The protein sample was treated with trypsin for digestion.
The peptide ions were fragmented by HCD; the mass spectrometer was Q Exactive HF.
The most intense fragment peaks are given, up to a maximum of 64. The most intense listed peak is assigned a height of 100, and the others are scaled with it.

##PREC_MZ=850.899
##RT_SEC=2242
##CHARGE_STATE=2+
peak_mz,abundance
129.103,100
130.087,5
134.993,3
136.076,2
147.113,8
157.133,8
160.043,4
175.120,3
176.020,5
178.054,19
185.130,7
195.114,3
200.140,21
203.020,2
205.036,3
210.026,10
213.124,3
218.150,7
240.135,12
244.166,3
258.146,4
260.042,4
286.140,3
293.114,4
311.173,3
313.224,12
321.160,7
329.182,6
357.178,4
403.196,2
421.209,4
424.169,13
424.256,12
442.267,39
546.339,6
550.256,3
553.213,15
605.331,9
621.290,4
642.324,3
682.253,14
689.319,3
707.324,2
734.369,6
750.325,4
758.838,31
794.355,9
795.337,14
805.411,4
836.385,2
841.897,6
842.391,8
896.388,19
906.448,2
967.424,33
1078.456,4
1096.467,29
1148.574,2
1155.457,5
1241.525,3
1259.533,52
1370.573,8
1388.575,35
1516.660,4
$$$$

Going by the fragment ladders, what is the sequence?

A neutral mass of 1699.783 Da follows from the precursor at m/z 850.899 with charge 2+.

Stepping through the y ions from the C-terminus, beginning from water plus a proton (19.018):
y1 147.113: +128.095 = K
y2 218.150: +71.037 = A
y3 321.160: +103.010 = C
y4 424.169: +103.009 = C
y5 553.213: +129.044 = E
y6 682.253: +129.040 = E
y7 795.337: +113.084 = L/I
y8 896.388: +101.051 = T
y9 967.424: +71.036 = A
y10 1096.467: +129.043 = E
y11 1259.533: +163.066 = Y
y12 1388.575: +129.042 = E
y13 1516.660: +128.085 = K
Going from the last y ion to the whole peptide (MH+): 184.13 = maybe A + L/I; order not shown

b fragments, read from the N-terminus, starting with one proton (1.007):
b2 185.130: +184.123 = maybe A + L/I; order not shown
b3 313.224: +128.094 = K
b4 442.267: +129.043 = E
b5 605.331: +163.064 = Y
b6 734.369: +129.038 = E
b7 805.411: +71.042 = A
b ion 1148.574: +343.163 = an unassigned stretch

Putting the steps together: [184.123]KEYEATLEECCAK. This is not a full sequence. L stands for leucine or isoleucine, which have the same mass.

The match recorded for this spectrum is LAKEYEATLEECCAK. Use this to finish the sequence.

184.123: LA, 184.121 by calculation
Whole peptide: calculated 1699.780 Da, measured 1699.783.

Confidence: 0.99
Annotated peaks: y1-H2O = 129.103 | y1-NH3 = 130.087 | Y immonium = 136.076 | y1 = 147.113 | a2 = 157.133 | b2 = 185.130 | y2-H2O = 200.140 | y2 = 218.150 | int(KE-H2O) = 240.135 | int(KE) = 258.146 | int(EY) = 293.114 | int(AKE-H2O) = 311.173 | b3 = 313.224 | y3 = 321.160 | int(AKE) = 329.182 | int(KEY-H2O) = 403.196 | int(KEY) = 421.209 | y4 = 424.169 | b4-H2O = 424.256 | b4 = 442.267 | y5 = 553.213 | b5 = 605.331 | y6 = 682.253 | b6 = 734.369 | y13-NH3++ = 750.325 | y13++ = 758.838 | y14++ = 794.355 | y7 = 795.337 | b7 = 805.411 | precursor-H2O++ = 841.897 | precursor-NH3++ = 842.391 | y8 = 896.388 | y9 = 967.424 | y10-H2O = 1078.456 | y10 = 1096.467 | b10 = 1148.574 | y11-H2O = 1241.525 | y11 = 1259.533 | y12-H2O = 1370.573 | y12 = 1388.575 | y13 = 1516.660